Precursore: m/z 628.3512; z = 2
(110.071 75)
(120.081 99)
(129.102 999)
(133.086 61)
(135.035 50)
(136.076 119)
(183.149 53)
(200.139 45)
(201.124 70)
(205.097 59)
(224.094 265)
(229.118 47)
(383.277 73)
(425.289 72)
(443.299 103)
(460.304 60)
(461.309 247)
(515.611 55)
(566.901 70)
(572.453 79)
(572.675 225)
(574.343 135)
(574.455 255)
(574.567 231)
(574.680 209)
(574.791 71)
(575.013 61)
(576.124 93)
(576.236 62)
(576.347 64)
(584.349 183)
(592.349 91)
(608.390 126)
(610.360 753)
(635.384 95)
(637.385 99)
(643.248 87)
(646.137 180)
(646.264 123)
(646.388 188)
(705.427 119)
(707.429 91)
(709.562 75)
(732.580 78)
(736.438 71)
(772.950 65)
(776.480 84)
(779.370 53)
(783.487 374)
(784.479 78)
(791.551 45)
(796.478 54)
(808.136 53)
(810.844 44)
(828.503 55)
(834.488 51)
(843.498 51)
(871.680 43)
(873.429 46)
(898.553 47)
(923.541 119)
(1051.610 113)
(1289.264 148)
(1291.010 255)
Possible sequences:
1. RLIPQPAFQW (confidence 90%)
Precursor mass error: +0.4 ppm | Backbone bonds with an ion: 5 of 9 | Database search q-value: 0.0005 | Protein: Superkiller complex protein 2 (SKIC2, Q15477) | Residues: 298-307 | Taxon: Homo sapiens | Observed mass: 1254.688 Da | Stretches of unproven order: R1-I3, P4-Q5, P6-A7
Identified fragments:
120.081	imm F
205.097	y1+
383.277	b3+
608.390	b5+
776.480	b7+
873.429	y7+
923.541	b8+
1051.610	b9+

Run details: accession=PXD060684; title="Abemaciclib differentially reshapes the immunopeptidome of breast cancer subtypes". Derived from Homo sapiens. Conditions of this sample: strain: CAMA-1; material: cell line; health: breast adenocarcinoma (HR+); treatment: abemaciclib. Data were acquired on peptides that had not been treated with a protease. Recorded on LTQ FT.